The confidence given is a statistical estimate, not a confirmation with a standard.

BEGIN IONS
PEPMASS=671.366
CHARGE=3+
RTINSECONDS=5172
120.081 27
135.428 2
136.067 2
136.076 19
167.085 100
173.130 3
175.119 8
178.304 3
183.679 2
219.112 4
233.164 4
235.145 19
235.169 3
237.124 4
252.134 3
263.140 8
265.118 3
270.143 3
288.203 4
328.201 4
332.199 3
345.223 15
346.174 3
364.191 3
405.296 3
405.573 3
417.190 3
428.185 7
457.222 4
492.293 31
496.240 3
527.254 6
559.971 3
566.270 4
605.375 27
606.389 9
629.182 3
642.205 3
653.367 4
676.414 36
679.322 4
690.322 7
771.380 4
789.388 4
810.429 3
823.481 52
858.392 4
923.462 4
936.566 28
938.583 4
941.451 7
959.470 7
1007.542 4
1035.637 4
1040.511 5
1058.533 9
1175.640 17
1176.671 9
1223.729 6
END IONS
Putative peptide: VYTYYVSTVLFAIFGIR
P(correct): 99%
Elemental formula: C100H146N20O24
Calculated monoisotopic mass: 2011.0819 Da
Explained intensity: 60%
Bond coverage: 14 of 16
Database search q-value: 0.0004
Species: Homo sapiens
Observed mass: 2011.076 Da
Stretches of unproven order: V1-Y2, S7-T8
Annotation:
Imm-F: 120.081
Imm-Y: 136.076
y1: 175.119
internal-FA: 219.112
a2: 235.145
internal-YT-28: 237.124
b2: 263.140
internal-YT: 265.118
y2: 288.203
y3-17: 328.201
internal-LFA: 332.199
y3: 345.223
b3-18: 346.174
b3: 364.191
internal-YTY: 428.185
y4: 492.293
b4: 527.254
y5: 605.375
y6: 676.414
b5: 690.322
b6-18: 771.380
b6: 789.388
y7: 823.481
b7-18: 858.392
y8: 936.566
y9: 1035.637
b9-18: 1058.533
y11: 1223.729

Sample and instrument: Origin (species): Homo sapiens. The protein sample was treated with trypsin for digestion. MS instrument: Orbitrap Fusion Lumos | fragmentation: HCD.